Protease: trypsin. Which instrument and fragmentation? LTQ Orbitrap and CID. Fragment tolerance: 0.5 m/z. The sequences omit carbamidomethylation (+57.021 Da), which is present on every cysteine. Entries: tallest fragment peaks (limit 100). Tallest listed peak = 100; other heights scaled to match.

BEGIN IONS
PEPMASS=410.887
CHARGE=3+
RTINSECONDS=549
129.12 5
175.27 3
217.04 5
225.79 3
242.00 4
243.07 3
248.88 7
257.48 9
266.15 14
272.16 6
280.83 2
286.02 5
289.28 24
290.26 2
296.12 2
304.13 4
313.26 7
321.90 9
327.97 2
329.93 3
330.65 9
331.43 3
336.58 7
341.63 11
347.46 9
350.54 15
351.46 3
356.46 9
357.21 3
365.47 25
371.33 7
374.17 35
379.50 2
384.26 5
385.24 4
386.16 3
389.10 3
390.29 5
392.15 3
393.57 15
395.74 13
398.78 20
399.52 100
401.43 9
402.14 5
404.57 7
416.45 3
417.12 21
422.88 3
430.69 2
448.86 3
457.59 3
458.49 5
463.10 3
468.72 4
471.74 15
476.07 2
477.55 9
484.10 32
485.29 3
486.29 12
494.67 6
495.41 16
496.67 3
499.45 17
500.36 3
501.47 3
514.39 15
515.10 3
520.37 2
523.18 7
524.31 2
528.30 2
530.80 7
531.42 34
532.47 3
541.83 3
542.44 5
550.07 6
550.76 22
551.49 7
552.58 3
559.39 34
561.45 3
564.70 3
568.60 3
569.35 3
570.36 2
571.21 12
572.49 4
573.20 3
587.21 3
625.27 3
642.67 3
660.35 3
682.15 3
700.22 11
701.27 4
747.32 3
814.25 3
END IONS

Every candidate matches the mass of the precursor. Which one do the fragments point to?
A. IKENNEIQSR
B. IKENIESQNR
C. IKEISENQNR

Candidate C. Matched b and y ions by option: 11 for A, 14 for B and 23 for C.

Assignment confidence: 0.99
Peak assignments: b2 = 242.00; y4 2+ = 266.15; y2 = 289.28; y5 2+ = 330.65; b6-H2O 2+ = 341.63; b6 2+ = 350.54; y6 2+ = 374.17; b7-H2O 2+ = 398.78; y3 = 417.12; b8 2+ = 471.74; b4 = 484.10; b4 13C = 485.29; y8-H2O 2+ = 486.29; y8 2+ = 495.41; y4 = 531.42; y4 13C = 532.47; y9 2+ = 559.39; b5 = 571.21; b6 = 700.22; b6 13C = 701.27; y6 = 747.32; b7 = 814.25